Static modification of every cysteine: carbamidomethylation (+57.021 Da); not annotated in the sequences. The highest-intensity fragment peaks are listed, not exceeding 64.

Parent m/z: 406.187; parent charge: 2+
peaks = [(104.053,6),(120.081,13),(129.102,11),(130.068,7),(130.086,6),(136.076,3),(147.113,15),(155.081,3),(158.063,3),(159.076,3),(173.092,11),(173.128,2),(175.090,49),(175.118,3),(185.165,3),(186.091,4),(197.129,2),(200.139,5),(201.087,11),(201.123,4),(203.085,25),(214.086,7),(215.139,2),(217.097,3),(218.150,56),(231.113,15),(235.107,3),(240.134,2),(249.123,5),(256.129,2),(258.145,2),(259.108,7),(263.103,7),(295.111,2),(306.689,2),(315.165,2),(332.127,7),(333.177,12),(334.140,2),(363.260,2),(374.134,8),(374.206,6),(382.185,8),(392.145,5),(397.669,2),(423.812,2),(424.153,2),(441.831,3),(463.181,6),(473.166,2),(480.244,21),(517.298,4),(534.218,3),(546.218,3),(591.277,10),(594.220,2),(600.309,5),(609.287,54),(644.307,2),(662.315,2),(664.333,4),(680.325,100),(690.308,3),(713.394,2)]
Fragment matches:
y1: 147.113
y2: 218.150
y3: 333.177
y4: 480.244
y5: 609.287
y6: 680.325
b2: 203.085
b3: 332.127
b5: 594.220
y1-18: 129.102
y1-17: 130.086
y2-18: 200.139
y2-17: 201.123
y3-18: 315.165
y5-18: 591.277
y6-18: 662.315
a2: 175.090
parent-17^2: 397.669
int. AE-28: 173.092
int. AE: 201.087
int. FD-28: 235.107
int. FD: 263.103
int. FDA: 334.140
int. EFD-18: 374.134
int. EFD: 392.145
int. AEFD: 463.181
imm M: 104.053
imm F: 120.081
Matches:
- MAEFDAK, probability 99%
Modified residues: none; Chemical formula: C35H54N8O12S; Calculated monoisotopic mass: 810.3582 Da; Bonds covered: 6 of 6; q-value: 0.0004

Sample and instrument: Species: Mytilus galloprovincialis. Marine mussels were exposed for 3 days to benzo[a]pyrene, fullerene (nC60) or mixtures of benzo[a]pyrene with 1 mg/L nC60, against a DMSO vehicle control, to study the interaction of the two contaminants. Label-free shotgun proteomics of digestive gland tissue (3 pooled mussels per replicate) was used alongside DNA damage biomarkers and chemical uptake measurements. The sample: material: digestive gland. Digested with trypsin. The peptides were measured on LTQ Orbitrap Velos.